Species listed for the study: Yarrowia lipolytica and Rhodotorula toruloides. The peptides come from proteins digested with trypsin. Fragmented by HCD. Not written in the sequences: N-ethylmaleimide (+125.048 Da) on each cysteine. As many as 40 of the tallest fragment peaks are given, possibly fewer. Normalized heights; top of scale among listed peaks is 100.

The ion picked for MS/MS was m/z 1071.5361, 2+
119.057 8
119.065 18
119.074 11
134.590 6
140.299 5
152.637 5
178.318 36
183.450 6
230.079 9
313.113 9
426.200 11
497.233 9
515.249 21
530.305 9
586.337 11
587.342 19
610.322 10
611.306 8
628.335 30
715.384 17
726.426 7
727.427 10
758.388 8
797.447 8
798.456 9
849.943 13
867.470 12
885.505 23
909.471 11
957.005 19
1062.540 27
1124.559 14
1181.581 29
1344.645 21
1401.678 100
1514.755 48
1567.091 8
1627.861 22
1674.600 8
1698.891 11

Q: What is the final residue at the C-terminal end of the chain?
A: It is arginine (R).

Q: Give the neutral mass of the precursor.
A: That works out to 2141.058 Da: (m/z − 1.00728) × 2.

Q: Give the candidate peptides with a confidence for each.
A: NDTLALIGYGSQGHGQGLNAR
Estimated probability: 99%

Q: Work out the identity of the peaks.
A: 530.31: y(5) | 715.38: y(7) | 909.47: y(9) | 1124.56: y(11) | 1181.58: y(12) | 1344.65: y(13) | 1401.68: y(14) | 1514.76: y(15) | 1627.86: y(16) | 1698.89: y(17) | 849.94: y(17)++ | 957.01: y(19)++ | 230.08: b(2) | 515.25: b(5) | 628.34: b(6) | 313.11: b(3)-H2O | 426.20: b(4)-H2O | 497.23: b(5)-H2O | 610.32: b(6)-H2O | 611.31: b(6)-NH3 | 1062.54: precursor-H2O++

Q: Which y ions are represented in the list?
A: y5, y7, y9, y11, y12, y13, y14, y15, y16, y17 and y19.